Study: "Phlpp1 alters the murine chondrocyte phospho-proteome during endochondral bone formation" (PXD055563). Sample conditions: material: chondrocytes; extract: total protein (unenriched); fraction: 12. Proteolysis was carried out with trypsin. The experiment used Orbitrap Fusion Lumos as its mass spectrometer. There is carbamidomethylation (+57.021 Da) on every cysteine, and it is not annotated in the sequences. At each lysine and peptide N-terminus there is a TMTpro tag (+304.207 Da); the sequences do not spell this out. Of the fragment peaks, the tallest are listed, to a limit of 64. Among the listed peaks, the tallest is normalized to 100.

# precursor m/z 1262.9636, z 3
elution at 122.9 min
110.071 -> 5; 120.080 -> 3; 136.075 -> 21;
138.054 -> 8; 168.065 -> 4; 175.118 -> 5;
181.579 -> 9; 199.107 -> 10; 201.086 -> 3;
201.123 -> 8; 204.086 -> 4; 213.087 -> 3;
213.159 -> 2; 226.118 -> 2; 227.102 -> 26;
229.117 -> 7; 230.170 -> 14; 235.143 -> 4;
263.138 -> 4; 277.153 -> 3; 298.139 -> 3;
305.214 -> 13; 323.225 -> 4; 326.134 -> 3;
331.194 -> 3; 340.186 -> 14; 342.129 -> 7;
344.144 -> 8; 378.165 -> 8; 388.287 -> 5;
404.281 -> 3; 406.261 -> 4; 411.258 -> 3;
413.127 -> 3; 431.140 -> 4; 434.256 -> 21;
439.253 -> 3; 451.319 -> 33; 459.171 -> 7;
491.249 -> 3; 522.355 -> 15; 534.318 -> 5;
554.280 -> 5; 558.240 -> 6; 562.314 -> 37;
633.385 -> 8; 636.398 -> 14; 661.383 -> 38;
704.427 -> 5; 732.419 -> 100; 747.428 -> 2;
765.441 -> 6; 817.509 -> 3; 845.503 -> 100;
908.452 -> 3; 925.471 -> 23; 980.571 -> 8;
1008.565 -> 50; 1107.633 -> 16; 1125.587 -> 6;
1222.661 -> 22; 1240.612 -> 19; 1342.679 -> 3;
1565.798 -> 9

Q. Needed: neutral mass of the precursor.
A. By the relation M = (m/z − 1.00728) × 3, M is 3785.869 Da.

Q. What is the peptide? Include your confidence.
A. EQVALYVDLDDIAEDDPELVDSICENAK
Posterior probability: 99%
Alternative assignments: none found

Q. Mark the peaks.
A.
ion	m/z
b(4)	732.419
b(5)	845.503
b(6)	1008.565
b(3)	661.383
b(2)	562.314
y(1)	451.319
internal-PE	227.102
y(5)	925.471
b(8)	1222.661
imm Y	136.075
b(1)	434.256
y(8)	1240.612
b(7)	1107.633
y(2)	522.355
internal-PEL	340.186
y(3)	636.398
cleaved tag	305.214
internal-PE-CO	199.107
b(11)	1565.798
a(6)	980.571
a(3)	633.385
internal-SI	201.123
internal-DLD	344.144
internal-YVD	378.165
internal-DLDD	459.171
internal-DL	229.117
internal-DPE	342.129
y(4)	765.441
y(7)	1125.587
a(2)	534.318
internal-PELVD	554.280
a(4)	704.427
internal-YV-CO	235.143
internal-AEDD	431.140
a(1)	406.261
internal-YV	263.138
a(5)	817.509
y(5)-NH3	908.452
internal-DP	213.087
internal-LYVD	491.249
internal-PELV	439.253
internal-AE	201.086
internal-LY	277.153
y(4)-H2O	747.428
internal-LV	213.159